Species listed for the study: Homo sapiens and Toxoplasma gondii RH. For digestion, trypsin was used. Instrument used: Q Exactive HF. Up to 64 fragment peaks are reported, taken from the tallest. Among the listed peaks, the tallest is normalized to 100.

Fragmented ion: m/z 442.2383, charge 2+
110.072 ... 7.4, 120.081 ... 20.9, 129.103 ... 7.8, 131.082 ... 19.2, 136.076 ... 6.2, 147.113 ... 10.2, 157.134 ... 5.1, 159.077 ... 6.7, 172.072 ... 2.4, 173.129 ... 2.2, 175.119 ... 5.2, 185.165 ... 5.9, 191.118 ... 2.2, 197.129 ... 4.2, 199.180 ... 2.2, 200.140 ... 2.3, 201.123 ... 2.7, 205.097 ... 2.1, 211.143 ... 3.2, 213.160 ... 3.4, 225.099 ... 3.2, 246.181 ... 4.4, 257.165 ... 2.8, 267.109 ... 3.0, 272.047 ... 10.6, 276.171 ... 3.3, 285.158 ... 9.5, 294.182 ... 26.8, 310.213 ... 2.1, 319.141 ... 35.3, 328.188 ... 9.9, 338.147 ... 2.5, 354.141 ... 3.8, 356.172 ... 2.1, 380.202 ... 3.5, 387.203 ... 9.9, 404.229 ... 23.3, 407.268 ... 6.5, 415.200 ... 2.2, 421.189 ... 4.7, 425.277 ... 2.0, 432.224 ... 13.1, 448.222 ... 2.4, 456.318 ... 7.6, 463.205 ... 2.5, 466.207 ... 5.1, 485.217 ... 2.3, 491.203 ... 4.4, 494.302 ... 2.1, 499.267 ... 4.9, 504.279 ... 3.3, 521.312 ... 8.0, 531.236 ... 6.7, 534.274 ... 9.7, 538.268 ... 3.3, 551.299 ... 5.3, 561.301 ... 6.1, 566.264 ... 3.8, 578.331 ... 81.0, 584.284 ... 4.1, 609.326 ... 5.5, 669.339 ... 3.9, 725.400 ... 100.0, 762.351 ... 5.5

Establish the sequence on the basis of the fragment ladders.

For precursor m/z 442.2383 and charge 2+: neutral mass 882.462 Da.

In the y series, reading runs from the C-terminus and begins at water plus a proton (19.018):
y1 147.113: +128.095 = K
y2 294.182: +147.069 = F
y3 407.268: +113.086 = L/I
y4 521.312: +114.044 = N
y5 578.331: +57.019 = G
y6 725.400: +147.069 = F
MH+ - last y ion: 158.07 = possibly A + S, or G + T (order not shown)

Reading, N- to C-terminus: {158.07}FGNLFK (unresolved stretches are given as masses). Each L may be isoleucine.

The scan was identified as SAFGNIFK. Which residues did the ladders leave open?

158.07: SA, 158.069 by calculation
The peptide's calculated mass is 882.460 Da.

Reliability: confident, 99%
Marked peaks:
725.40 y6
578.33 y5
319.14 FGN internal
294.18 y2
120.08 imm F
131.08 a2
432.22 FGNI internal
147.11 y1
285.16 GNI internal
521.31 y4
129.10 y1-H2O
159.08 b2
407.27 y3
561.30 y5-NH3
276.17 y2-H2O
504.28 y4-NH3
172.07 GN internal
205.10 FG internal